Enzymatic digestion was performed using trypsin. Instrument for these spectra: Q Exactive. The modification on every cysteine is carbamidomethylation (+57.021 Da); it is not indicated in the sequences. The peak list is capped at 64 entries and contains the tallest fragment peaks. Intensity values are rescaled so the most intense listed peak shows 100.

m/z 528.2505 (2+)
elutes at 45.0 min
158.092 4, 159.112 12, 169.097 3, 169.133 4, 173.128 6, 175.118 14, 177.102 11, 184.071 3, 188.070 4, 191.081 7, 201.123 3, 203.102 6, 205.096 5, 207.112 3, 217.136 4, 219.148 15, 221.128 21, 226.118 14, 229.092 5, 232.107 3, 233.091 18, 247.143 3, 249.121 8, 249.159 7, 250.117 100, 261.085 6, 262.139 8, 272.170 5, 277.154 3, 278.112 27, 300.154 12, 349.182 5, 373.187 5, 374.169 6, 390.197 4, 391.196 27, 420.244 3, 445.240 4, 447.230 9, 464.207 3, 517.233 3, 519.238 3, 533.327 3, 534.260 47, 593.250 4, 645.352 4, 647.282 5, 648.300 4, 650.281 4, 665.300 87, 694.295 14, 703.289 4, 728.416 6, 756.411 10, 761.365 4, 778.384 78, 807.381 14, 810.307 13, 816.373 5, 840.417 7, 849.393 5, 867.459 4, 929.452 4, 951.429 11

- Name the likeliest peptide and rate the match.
  NYLMSSNAR
Match confidence: 99%

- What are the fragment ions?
  158.09 y1-17, 175.12 y1, 249.16 internal YL-28, 250.12 a2, 261.09 b2-17, 277.15 internal YL, 278.11 b2, 373.19 b3-18, 374.17 b3-17, 391.20 b3, 447.23 y4, 517.23 y5-17, 519.24 parent-18^2, 534.26 y5, 665.30 y6, 761.37 y7-17, 778.38 y7

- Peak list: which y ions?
  y1, y4, y5, y6 and y7.

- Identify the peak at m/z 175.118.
  At m/z 175.118 the ion is y1, which denotes the last residue (R), charge 1+.

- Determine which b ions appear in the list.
  b2 and b3.